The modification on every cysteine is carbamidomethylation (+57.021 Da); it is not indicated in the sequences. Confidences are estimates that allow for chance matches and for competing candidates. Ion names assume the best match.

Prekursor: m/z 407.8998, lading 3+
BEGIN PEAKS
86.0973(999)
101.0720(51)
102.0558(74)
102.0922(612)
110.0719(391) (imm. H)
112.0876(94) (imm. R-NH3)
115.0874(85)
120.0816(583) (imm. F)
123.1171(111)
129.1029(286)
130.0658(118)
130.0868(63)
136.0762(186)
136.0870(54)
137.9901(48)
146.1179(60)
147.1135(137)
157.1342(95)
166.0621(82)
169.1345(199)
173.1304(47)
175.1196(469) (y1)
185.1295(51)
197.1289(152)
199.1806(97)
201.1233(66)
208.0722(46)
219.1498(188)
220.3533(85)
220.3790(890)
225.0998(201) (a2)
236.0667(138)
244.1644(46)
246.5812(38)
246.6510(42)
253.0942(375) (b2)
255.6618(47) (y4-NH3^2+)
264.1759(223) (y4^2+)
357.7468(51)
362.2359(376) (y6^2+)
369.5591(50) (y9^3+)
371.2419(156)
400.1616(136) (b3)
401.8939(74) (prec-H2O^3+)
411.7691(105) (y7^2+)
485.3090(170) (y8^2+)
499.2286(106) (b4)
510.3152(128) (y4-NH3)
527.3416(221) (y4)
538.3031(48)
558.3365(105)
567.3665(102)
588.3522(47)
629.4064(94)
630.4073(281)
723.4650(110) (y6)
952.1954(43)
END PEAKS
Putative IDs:
* DHFVPVPVRR [99%]
Elemental formula: C56H88N18O13 | Calculated monoisotopic mass: 1220.6778 Da | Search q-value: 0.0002 | Protein: Alveolin domain containing intermediate filament IMC1 (BN1205_024030, A0A0F7V263) | Residues: 363-372 | Neutral mass: 1220.678 Da

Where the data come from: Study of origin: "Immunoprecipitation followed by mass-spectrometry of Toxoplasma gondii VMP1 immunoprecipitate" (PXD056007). The sample was sourced from Toxoplasma gondii RH. Conditions of this sample: strain: RH TIR1; material: tachyzoites grown in human foreskin fibroblasts; genotype: VMP1 auxin-inducible degron, HA-tagged; treatment: no auxin (IAA); time: 48 h post-infection; extract: anti-HA immunoprecipitate. Digestion was done with trypsin. The peptide ions were fragmented by HCD; the mass spectrometer was Q Exactive HF.